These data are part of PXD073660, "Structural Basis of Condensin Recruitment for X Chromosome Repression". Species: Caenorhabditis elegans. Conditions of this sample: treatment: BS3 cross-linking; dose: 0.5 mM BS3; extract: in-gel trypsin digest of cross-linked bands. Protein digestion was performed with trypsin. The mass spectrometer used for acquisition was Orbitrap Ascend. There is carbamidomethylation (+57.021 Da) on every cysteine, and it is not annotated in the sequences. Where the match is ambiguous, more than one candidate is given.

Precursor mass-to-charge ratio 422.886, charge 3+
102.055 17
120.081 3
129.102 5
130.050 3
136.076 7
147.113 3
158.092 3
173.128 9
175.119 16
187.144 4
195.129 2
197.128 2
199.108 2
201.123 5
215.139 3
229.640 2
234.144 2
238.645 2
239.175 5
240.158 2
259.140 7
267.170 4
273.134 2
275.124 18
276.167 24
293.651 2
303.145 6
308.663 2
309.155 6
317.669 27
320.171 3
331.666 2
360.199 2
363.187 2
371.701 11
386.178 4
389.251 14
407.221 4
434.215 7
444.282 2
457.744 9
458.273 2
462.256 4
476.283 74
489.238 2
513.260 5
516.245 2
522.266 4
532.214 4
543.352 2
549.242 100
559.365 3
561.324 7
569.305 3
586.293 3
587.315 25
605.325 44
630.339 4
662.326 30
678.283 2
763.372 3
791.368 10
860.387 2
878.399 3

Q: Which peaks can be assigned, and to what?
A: 175.119 (y1 +R) | 276.167 (y2 +T) | 389.251 (y3 +L) | 195.129 (y3^2) | 476.283 (y4 +S) | 238.645 (y4^2) | 605.325 (y5 +E) | 320.171 (b2 +YR) | 434.215 (b3 +N) | 549.242 (b4 +D) | 275.124 (b4^2) | 662.326 (b5 +L) | 331.666 (b5^2) | 791.368 (b6 +E) | 878.399 (b7 +S) | 158.092 (y1-17) | 259.140 (y2-17) | 458.273 (y4-18) | 229.640 (y4-18^2) | 587.315 (y5-18) | 303.145 (b2-17) | 532.214 (b4-17) | 860.387 (b7-18) | 763.372 (a6) | 173.128 (internal SL-28) | 187.144 (internal LT-28) | 197.128 (internal LT-18) | 201.123 (internal SL) | 215.139 (internal LT) | 386.178 (internal RND) | 102.055 (E immonium) | 136.076 (Y immonium)

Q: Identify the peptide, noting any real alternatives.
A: YRNDLESLTR (confidence 0.99)

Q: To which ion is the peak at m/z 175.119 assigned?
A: The signal at m/z 175.119 corresponds to y1, namely the last residue (R), charge 1+.